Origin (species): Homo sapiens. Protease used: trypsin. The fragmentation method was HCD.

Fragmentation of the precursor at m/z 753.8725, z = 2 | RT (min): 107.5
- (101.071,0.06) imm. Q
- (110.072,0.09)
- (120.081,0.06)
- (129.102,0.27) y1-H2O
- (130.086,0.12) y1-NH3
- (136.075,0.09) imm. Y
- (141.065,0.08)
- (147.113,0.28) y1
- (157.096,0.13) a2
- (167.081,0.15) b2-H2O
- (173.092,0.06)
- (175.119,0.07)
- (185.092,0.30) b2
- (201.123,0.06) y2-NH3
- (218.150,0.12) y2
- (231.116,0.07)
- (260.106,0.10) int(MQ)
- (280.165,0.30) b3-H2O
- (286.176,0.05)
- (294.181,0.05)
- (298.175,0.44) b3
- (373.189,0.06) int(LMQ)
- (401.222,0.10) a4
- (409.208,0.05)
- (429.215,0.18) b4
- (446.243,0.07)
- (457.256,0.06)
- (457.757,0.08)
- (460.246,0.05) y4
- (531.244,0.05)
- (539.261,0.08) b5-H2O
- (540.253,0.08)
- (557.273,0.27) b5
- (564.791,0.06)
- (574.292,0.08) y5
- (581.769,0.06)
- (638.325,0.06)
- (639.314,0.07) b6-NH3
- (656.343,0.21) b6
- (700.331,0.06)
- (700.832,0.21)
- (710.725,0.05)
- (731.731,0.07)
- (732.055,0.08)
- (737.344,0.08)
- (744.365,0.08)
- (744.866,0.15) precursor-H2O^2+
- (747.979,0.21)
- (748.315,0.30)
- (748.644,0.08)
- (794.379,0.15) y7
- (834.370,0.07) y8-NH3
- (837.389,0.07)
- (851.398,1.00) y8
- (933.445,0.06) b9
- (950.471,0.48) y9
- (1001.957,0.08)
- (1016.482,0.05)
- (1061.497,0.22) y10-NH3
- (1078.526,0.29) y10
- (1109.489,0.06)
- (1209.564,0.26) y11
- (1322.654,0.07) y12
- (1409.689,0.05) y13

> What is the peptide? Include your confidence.
- PSLMQVGGYNNQAK (secure)

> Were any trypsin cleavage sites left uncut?
No, none.

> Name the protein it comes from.
Protein TANC1 (TANC1, Q9C0D5), residues 1770 to 1783.

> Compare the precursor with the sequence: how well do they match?
That is an error of +0.5 ppm, since the calculated m/z is 753.8721.